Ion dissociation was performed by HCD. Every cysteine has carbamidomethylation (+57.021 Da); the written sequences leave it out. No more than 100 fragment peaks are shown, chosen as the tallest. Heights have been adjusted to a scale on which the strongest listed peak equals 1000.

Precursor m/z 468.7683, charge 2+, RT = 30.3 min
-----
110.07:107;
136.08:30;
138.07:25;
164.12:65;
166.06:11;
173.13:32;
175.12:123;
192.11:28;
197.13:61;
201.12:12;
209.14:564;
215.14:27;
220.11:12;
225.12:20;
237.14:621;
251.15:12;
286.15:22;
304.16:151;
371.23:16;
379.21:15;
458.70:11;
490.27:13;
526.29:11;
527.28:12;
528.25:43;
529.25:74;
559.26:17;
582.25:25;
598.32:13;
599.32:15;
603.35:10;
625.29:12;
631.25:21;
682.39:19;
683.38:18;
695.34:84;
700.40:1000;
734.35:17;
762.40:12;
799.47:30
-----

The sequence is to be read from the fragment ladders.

The precursor, m/z 468.7683 with charge state 2+, has neutral mass 935.522 Da.

y ladder, starting at 19.018 for water plus a proton, read from the C-terminus:
y1 175.12: +156.10 = R
y? 490.27: +315.15 = residues not identified by this step
y? 603.35: +113.08 = L/I
y? 700.40: +97.05 = P
y? 799.47: +99.07 = V
From the last y ion up to MH+: 137.06 = H

That gives HVPL(315.15 Da)R; these steps do not settle the rest. Any L could be I.

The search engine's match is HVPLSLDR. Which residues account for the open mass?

SLD weighs 315.143, for the gap of 315.15.
Its calculated mass is 935.519 Da, and the precursor gives 935.522.

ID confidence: 0.99
Peaks accounted for: 175.12 -> y1; 490.27 -> y4; 603.35 -> y5; 700.40 -> y6; 799.47 -> y7; 237.14 -> b2; 682.39 -> y6-H2O; 683.38 -> y6-NH3; 209.14 -> a2; 173.13 -> int. LS-CO; 197.13 -> int. VP; 201.12 -> int. LS; 526.29 -> int. PLSLD; 110.07 -> H immonium